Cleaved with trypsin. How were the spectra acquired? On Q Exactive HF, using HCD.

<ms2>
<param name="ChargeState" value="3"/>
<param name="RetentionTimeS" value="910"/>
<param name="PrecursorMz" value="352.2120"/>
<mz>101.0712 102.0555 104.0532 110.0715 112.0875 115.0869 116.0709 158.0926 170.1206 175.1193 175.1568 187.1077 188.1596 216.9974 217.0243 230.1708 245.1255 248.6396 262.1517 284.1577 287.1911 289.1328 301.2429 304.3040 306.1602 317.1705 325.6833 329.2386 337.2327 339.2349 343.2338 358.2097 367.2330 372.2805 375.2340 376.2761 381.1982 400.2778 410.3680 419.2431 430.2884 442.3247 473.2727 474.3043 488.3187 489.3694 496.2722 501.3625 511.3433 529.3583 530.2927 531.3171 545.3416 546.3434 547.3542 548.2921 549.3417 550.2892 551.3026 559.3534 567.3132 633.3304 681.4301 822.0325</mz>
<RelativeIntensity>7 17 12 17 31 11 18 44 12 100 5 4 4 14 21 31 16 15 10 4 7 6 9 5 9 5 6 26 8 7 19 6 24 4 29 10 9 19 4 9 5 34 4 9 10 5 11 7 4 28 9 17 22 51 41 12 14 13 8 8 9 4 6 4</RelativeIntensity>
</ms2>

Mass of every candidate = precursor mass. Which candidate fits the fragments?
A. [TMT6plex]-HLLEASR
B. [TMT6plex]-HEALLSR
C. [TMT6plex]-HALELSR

Chosen: B ([TMT6plex]-HEALLSR).

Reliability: 99%
Fragment ions: y(1) 175.1193, y(2) 262.1517, y(3) 375.2340, y(4) 488.3187, y(5) 559.3534, b(1) 367.2330, b(2) 496.2722, b(2)++ 248.6396, b(3) 567.3132, b(3)++ 284.1577, y(1)-NH3 158.0926, y(2)-NH3 245.1255, y(3)-NH3 358.2097, a(1) 339.2349, Imm-E 102.0555, Imm-H 110.0715, Imm-R-NH3 112.0875, whole tag 230.1708